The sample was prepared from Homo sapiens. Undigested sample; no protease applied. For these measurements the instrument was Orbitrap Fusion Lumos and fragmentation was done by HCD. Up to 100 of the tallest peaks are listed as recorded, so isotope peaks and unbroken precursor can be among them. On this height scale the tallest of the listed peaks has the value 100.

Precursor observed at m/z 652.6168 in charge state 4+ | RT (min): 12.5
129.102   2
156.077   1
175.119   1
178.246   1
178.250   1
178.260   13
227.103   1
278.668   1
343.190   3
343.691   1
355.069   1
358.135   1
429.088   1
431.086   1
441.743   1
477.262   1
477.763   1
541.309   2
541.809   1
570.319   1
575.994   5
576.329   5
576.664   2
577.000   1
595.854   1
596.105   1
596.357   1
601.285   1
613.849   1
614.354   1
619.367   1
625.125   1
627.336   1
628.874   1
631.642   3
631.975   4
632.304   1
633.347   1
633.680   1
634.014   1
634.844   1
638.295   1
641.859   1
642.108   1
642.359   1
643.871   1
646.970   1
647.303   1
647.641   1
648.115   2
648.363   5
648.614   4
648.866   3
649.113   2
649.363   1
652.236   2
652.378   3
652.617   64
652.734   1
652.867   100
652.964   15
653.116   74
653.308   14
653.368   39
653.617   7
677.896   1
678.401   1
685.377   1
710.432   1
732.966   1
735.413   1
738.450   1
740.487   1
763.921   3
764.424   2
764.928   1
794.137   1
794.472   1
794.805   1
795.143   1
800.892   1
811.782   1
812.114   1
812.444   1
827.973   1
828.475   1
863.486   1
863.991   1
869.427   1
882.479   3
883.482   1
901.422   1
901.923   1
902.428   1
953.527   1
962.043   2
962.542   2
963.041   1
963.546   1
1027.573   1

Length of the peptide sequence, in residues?
23 amino acid residues.

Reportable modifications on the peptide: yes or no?
The answer is no.

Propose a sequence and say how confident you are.
PKRKAEGDAKGDKAKVKDEPQRR - almost certain, 99%

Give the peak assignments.
652.867 [parent 4+ isotope]; 653.116 [parent 4+ 2nd isotope]; 652.617 [parent 4+]; 653.368 [parent 4+ 3rd isotope]; 576.329 [y15 3+ isotope]; 575.994 [y15 3+]; 648.363 [parent-NH3 4+]; 648.614 [parent-NH3 4+ isotope]; 882.479 [b8]; 763.921 [y13 2+]; 648.866 [parent-NH3 4+ 2nd isotope]; 343.190 [y5 2+]; 764.424 [y13 2+ isotope]; 962.043 [b18 2+]; 962.542 [b18 2+ isotope]; 648.115 [parent-H2O 4+]; 649.113 [parent-NH3 4+ 3rd isotope]; 541.309 [b10 2+]; 576.664 [y15 3+ 2nd isotope]; 883.482 [b8 isotope]; 963.041 [b18 2+ 2nd isotope]; 541.809 [b10 2+ isotope]; 343.691 [y5 2+ isotope]; 764.928 [y13 2+ 2nd isotope]; 441.743 [b8 2+]; 811.782 [b22 3+]; 477.262 [b9 2+]; 278.668 [y4 2+]; 827.973 [y14 2+]; 633.347 [y17 3+]; 677.896 [y11 2+]; 828.475 [y14 2+ isotope]; 634.014 [y17 3+ 2nd isotope]; 633.680 [y17 3+ isotope]; 812.114 [b22 3+ isotope]; 227.103 [internal EP]; 613.849 [y10 2+]; 863.991 [y15 2+ isotope]; 953.527 [b9]; 577.000 [y15 3+ 3rd isotope]; 627.336 [b12 2+]; 710.432 [b6]; 863.486 [y15 2+]; 175.119 [y1]; 678.401 [y11 2+ isotope]; 685.377 [y5]; 812.444 [b22 3+ 2nd isotope]; 614.354 [y10 2+ isotope]; 1027.573 [y8]; 735.413 [y12 2+]; 963.546 [b18 2+ 3rd isotope]; 477.763 [b9 2+ isotope]

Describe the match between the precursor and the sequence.
theoretical_mz=652.6164; error=+0.6 ppm.